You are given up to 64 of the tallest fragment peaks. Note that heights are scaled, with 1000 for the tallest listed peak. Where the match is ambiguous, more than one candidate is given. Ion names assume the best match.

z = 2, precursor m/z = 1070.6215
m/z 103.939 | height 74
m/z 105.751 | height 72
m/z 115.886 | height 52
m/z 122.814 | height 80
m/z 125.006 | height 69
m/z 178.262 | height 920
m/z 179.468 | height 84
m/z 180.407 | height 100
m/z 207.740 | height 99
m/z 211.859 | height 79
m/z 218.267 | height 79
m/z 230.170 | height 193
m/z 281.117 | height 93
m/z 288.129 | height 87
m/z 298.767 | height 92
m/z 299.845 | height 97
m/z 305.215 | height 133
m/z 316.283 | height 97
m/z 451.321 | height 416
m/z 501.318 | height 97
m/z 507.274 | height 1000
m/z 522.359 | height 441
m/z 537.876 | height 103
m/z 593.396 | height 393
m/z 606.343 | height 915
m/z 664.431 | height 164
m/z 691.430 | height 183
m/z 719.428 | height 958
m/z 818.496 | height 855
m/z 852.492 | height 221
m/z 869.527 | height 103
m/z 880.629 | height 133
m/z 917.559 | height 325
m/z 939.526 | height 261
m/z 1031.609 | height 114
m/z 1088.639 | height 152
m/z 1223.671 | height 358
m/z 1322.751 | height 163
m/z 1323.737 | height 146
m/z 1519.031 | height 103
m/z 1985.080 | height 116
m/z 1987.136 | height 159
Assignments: {"451.321": "y1 +K(+304.21)", "522.359": "y2 +A", "593.396": "y3 +A", "664.431": "y4 +A", "852.492": "y6 +GM", "939.526": "y7 +S", "1223.671": "y11", "1322.751": "y12 +V", "507.274": "b2 +(+304.21)-SD", "606.343": "b3 +V", "719.428": "b4 +I", "818.496": "b5 +V", "917.559": "b6 +V", "1031.609": "b8 +GG", "1088.639": "b9 +G", "691.430": "a4", "305.215": "cleaved tag"}
Plausible peptides:
#1 (+304.21)-SDVIVVGGGISGMAAAK(+304.21) | high
Precursor error: +3.1 ppm
Explained intensity: 68%
From protein: Amine oxidase [flavin-containing] B (Maob, Q8BW75)
Position in protein: 5-21
Protein's organism: Mus musculus
Observed mass: 2139.228 Da
Order taken from the database: S1-D2, G12-M13

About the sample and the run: The sample under study is from Mus musculus. The protein sample was treated with trypsin for digestion. The peptide ions were fragmented by HCD; the mass spectrometer was Orbitrap Fusion Lumos.